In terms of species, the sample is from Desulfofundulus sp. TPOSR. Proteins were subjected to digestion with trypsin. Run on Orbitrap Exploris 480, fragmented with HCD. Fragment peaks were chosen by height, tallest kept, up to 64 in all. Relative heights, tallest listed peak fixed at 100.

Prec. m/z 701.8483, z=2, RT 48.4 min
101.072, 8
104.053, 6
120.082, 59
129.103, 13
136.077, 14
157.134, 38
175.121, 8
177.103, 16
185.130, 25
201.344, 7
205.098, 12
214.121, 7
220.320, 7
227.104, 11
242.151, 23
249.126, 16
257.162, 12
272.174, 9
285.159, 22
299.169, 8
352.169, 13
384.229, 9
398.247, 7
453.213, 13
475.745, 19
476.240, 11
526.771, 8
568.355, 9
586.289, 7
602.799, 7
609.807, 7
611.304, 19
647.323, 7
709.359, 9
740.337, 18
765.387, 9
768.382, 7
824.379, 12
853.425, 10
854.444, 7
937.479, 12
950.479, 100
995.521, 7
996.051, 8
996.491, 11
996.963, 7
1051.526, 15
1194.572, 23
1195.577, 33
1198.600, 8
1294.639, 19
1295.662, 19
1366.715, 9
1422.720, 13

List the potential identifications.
{"GFFTPLEGFMTR": "very high"}

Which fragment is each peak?
950.479 y(8)
120.082 immonium F
611.304 y(5)
475.745 y(8)^2+
740.337 y(6)
177.103 a(2)
249.126 int(FT)
1051.526 y(9)
453.213 b(4)
352.169 b(3)
205.098 b(2)
996.491 b(9)
853.425 y(7)
1198.600 y(10)
175.121 y(1)
104.053 immonium M

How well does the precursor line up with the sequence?
By calculation the m/z is 701.8448, which means an error of +4.9 ppm.

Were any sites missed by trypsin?
None were missed.